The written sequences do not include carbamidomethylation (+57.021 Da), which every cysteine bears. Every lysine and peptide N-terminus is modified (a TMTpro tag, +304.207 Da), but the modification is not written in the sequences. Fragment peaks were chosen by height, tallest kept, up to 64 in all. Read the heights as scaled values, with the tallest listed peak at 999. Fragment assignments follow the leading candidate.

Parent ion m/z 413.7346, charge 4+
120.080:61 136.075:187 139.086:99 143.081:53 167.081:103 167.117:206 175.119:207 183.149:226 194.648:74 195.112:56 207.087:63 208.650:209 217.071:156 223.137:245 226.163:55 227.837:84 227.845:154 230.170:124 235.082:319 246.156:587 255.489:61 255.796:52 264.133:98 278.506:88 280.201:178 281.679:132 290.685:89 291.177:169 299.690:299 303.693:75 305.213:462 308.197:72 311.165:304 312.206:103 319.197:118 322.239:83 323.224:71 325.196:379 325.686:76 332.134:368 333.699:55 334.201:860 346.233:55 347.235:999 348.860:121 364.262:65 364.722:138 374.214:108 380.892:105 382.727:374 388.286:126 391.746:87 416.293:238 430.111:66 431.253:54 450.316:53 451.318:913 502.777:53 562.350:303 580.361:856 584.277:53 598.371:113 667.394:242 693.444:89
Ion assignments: {"y1": 451.318, "y1++": 226.163, "y2": 580.361, "y2++": 290.685, "y3": 693.444, "b2": 598.371, "b2++": 299.690, "b3+++": 255.796, "y2-H2O": 562.350, "y2-H2O++": 281.679, "b2-NH3++": 291.177, "b3-H3PO4": 667.394, "b3-H3PO4++": 334.201, "b4-H3PO4++": 382.727, "b5-H3PO4++": 431.253, "internal PPI": 308.197, "tag ion": 305.213}
Candidates:
1. RHS[Phospho]PPIEK, 99%
Mods: phosphorylation on S3; Elemental formula: C58[13C]14H121N16[15N]4O21P; Theoretical neutral mass: 1650.9104 Da; Precursor error: -0.7 ppm; Explained intensity: 41%; Bond coverage: 5 of 7; Taxon: Homo sapiens; Order taken from the database: R1-H2

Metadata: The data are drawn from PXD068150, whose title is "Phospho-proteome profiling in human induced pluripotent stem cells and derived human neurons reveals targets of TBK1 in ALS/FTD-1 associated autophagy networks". The analysed material came from Homo sapiens. Sample conditions: method: TMTpro 18-plex, Orbitrap HCD MS2. Digestion was done with trypsin. Fragmented by HCD.